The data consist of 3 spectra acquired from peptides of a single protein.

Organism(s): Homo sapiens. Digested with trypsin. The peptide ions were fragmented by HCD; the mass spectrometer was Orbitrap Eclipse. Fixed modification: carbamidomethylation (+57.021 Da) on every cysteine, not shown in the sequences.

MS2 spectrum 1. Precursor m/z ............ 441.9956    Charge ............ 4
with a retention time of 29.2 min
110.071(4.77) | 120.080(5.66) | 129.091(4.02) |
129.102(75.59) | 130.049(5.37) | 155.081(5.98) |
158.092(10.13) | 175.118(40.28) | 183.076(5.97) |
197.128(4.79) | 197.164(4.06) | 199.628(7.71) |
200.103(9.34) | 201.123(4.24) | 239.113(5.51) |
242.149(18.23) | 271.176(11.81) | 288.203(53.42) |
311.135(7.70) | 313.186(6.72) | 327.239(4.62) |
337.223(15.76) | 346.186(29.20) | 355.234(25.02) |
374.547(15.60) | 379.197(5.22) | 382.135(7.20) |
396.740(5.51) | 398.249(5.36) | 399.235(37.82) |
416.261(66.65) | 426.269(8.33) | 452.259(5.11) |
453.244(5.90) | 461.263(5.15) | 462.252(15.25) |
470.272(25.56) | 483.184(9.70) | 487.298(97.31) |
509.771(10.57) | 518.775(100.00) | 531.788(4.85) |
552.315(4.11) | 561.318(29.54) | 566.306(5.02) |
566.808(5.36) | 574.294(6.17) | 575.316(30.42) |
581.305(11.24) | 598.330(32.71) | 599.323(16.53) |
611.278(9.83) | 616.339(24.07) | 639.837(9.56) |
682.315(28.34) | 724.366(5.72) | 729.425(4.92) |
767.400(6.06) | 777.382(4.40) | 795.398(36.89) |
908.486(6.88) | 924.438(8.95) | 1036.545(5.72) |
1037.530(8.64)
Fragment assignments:
110.071 H immonium
158.092 y1-NH3
175.118 y1
200.103 internal-AQ
239.113 internal-TH
242.149 b2
271.176 y2-NH3
288.203 y2
313.186 internal-AQI
327.239 a3
337.223 b3-H2O
346.186 b9³⁺
355.234 b3
382.135 internal-HED
396.740 b7²⁺
398.249 y3-H2O
399.235 y3-NH3
416.261 y3
426.269 b4
452.259 b8-H2O²⁺
461.263 b8²⁺
470.272 y4-NH3
483.184 internal-THED
487.298 y4
509.771 b9-H2O²⁺
518.775 b9²⁺
566.306 b10-H2O²⁺
566.808 b10-NH3²⁺
575.316 b10²⁺
598.330 y5-H2O
616.339 y5
639.837 b11²⁺
729.425 y6
1036.545 b9
Suggested sequence: (+42.01)-AKIAKTHEDIEAQIR
Probability: 0.95
Runners-up: n/a

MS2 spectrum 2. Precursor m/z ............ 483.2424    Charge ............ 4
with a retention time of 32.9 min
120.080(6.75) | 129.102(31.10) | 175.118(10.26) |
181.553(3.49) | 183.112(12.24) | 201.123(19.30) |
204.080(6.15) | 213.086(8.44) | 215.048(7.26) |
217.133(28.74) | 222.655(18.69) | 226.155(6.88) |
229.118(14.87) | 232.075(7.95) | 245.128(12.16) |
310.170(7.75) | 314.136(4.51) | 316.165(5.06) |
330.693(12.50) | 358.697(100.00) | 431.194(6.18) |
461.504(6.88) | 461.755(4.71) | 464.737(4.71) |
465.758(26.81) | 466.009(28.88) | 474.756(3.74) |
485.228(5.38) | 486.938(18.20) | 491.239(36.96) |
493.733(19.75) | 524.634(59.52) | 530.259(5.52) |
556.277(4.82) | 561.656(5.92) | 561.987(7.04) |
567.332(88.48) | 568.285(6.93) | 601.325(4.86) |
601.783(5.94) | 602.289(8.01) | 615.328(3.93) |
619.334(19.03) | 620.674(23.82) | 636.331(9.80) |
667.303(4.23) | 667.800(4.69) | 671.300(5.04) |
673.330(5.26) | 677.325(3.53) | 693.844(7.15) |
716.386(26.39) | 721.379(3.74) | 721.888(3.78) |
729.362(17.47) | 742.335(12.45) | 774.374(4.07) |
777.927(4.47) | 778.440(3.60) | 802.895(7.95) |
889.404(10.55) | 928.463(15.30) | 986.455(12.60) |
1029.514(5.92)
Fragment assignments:
120.080 F immonium
175.118 y1
201.123 a2
229.118 b2
310.170 y5²⁺
314.136 internal-TPD
316.165 internal-PFA
358.697 y6²⁺
431.194 internal-DPFA
464.737 y8²⁺
491.239 y4
619.334 y5
636.331 y12²⁺
693.844 y13²⁺
716.386 y6
729.362 y14²⁺
802.895 y15²⁺
928.463 y8
1029.514 y9
Suggested sequence: LDPFADGGKTPDPKMNAR
Probability: 0.99
Runners-up: n/a

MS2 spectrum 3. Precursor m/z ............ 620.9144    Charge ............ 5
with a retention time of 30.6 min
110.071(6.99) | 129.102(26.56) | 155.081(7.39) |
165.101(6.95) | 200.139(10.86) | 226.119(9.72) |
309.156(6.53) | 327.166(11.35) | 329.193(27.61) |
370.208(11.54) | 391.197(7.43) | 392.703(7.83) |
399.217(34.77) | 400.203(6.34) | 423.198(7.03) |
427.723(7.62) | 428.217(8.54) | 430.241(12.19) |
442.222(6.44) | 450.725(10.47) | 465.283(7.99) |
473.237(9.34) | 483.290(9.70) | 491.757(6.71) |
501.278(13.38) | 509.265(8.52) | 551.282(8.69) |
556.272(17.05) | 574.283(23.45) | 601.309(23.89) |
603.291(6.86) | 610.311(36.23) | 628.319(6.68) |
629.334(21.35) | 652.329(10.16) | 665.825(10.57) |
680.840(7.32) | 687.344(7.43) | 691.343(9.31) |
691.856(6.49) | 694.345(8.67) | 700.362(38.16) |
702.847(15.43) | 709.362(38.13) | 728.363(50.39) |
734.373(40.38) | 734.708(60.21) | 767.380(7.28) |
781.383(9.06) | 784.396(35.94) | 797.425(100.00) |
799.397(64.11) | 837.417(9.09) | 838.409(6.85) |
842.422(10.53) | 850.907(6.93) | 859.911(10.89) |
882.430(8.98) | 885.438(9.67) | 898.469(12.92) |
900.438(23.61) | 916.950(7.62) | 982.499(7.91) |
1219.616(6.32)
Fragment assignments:
110.071 H immonium
155.081 internal-PG
165.101 y3²⁺
200.139 b2
226.119 internal-PGA
327.166 b4-NH3
329.193 y3
370.208 internal-PGSK
391.197 b9-H2O²⁺
399.217 y9²⁺
400.203 b9²⁺
423.198 internal-TPSH
430.241 y4
450.725 b10²⁺
473.237 b5
483.290 internal-PGSKI
501.278 y5
509.265 y11-H2O²⁺
556.272 b6-H2O
574.283 b6
601.309 y13-H2O²⁺
610.311 y13²⁺
629.334 y7
652.329 y14-NH3²⁺
700.362 a8
709.362 y15²⁺
728.363 b8
734.373 y22³⁺
734.708 y22³⁺ iso1
781.383 b9-H2O
797.425 y9
799.397 b9
842.422 b17²⁺
850.907 y17-H2O²⁺
859.911 y17²⁺
882.430 b10-H2O
898.469 y10
900.438 b10
1219.616 y13
Suggested sequence: AKGSETPGATPGSKIWDPTPSHTPAGAATPGR
Probability: 0.99
Runners-up: n/a

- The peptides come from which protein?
  Splicing factor 3B subunit 1 (SF3B1, O75533).

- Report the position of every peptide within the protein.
  AKIAKTHEDIEAQIR (2-16), LDPFADGGKTPDPKMNAR (133-150), AKGSETPGATPGSKIWDPTPSHTPAGAATPGR (239-270).

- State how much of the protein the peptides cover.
  The peptides cover 65 of the 1304 residues, i.e. 5%.